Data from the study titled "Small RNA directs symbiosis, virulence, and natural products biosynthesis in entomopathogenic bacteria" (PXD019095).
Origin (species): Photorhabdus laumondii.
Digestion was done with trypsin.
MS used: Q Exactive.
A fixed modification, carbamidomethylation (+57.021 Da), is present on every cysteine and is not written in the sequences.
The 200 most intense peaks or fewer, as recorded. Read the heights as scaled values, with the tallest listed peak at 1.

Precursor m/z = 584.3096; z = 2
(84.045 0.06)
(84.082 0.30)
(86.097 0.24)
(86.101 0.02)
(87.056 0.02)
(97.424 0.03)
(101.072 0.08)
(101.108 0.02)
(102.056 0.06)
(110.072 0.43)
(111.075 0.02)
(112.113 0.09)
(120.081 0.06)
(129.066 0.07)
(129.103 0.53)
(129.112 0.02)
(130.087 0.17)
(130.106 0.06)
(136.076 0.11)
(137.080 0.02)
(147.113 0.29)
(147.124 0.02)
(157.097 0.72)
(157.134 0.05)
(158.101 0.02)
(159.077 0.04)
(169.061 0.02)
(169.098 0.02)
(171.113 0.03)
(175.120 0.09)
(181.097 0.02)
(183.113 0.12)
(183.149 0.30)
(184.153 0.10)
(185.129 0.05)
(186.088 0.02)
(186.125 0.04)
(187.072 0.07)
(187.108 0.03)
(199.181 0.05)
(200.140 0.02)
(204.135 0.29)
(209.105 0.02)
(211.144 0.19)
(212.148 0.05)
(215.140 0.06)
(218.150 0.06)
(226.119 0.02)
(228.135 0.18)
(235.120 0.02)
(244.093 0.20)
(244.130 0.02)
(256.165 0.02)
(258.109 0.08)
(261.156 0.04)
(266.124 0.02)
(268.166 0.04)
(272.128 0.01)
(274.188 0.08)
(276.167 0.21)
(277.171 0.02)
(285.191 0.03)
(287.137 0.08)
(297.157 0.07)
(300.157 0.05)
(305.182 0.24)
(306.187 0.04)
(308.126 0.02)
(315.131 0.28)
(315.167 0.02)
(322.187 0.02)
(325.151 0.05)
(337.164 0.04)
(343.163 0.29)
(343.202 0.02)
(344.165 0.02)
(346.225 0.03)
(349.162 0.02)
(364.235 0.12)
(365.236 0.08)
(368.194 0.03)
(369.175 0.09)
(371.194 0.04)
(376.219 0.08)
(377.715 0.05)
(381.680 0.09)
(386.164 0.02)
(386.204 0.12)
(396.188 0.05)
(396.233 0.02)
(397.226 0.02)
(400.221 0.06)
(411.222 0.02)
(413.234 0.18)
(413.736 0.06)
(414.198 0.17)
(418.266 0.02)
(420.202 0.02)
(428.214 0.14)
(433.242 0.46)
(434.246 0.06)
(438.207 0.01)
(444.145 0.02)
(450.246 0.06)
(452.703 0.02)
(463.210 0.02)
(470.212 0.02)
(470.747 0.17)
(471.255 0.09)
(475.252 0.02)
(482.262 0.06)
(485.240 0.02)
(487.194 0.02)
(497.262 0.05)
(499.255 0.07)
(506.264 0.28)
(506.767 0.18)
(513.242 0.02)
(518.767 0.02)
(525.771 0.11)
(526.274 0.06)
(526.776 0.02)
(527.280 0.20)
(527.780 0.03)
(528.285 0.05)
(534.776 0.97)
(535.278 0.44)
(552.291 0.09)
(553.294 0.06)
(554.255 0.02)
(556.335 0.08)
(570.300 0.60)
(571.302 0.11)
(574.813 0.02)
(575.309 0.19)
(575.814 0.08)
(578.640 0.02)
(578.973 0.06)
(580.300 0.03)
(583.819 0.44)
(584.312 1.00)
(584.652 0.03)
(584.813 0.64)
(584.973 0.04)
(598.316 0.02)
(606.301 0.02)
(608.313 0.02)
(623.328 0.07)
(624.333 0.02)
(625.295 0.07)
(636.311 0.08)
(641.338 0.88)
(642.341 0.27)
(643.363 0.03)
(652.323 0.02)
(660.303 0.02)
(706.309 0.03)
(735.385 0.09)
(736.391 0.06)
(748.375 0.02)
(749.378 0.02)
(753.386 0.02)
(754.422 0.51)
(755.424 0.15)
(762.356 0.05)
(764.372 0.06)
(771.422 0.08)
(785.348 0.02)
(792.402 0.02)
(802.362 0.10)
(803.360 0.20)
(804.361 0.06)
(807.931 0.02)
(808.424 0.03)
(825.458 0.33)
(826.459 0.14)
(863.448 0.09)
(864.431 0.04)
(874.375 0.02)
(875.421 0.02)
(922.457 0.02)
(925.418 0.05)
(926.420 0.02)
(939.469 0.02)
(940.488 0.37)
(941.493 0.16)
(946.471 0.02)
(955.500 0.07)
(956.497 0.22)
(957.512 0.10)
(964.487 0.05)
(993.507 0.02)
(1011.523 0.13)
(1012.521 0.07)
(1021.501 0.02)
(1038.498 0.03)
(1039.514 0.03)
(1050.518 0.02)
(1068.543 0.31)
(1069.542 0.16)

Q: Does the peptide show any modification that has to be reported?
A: None.

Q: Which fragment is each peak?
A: 147.11 (y1); 204.14 (y2); 305.18 (y3); 376.22 (y4); 433.24 (y5); 570.30 (y6); 641.34 (y7); 754.42 (y8); 377.72 (y8^2); 825.46 (y9); 413.23 (y9^2); 940.49 (y10); 470.75 (y10^2); 1011.52 (y11); 506.26 (y11^2); 1068.54 (y12); 534.78 (y12^2); 157.10 (b2); 228.14 (b3); 343.16 (b4); 414.20 (b5); 527.28 (b6); 598.32 (b7); 735.39 (b8); 368.19 (b8^2); 792.40 (b9); 964.49 (b11); 1021.50 (b12); 130.09 (y1-17); 186.13 (y2-18); 187.11 (y2-17); 552.29 (y6-18); 623.33 (y7-18); 993.51 (y11-18); 497.26 (y11-18^2); 525.77 (y12-18^2); 325.15 (b4-18); 396.19 (b5-18); 946.47 (b11-18); 129.10 (a2); 200.14 (a3); 315.17 (a4); 386.20 (a5); 575.31 (precursor-18^2); 584.31 (precursor^2); 101.07 (GA-28 internal); 129.07 (GA internal); 157.13 (AL-28 internal); 159.08 (TG internal); 185.13 (AL internal); 187.07 (AD internal); 209.11 (AH internal); 244.09 (GAD internal); 256.17 (ALA internal); 258.11 (ADA internal); 266.12 (AHG internal); 287.14 (GATG internal); 300.16 (DAL internal); 315.13 (GADA internal); 322.19 (LAH internal); 337.16 (AHGA internal); 371.19 (ADAL internal); 84.08 (imm. K-17); 86.10 (imm. L/I); 101.11 (imm. K); 110.07 (imm. H); 111.08 (imm. H 13C); 130.11 (a2 13C); 158.10 (b2 13C); 306.19 (y3 13C); 344.17 (b4 13C); 413.74 (y9^2 13C); 434.25 (y5 13C); 471.26 (y10^2 13C); 506.77 (y11^2 13C); 526.27 (y12-18^2 13C); 526.78 (y12-18^2 13C2); 528.29 (b6 13C); 535.28 (y12^2 13C); 553.29 (y6-18 13C); 571.30 (y6 13C); 575.81 (precursor-18^2 13C); 584.81 (precursor^2 13C); 624.33 (y7-18 13C); 642.34 (y7 13C); 736.39 (b8 13C); 755.42 (y8 13C); 826.46 (y9 13C); 941.49 (y10 13C); 1012.52 (y11 13C); 1069.54 (y12 13C)

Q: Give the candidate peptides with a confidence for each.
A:
  VGADALAHGATGK	confident, 99%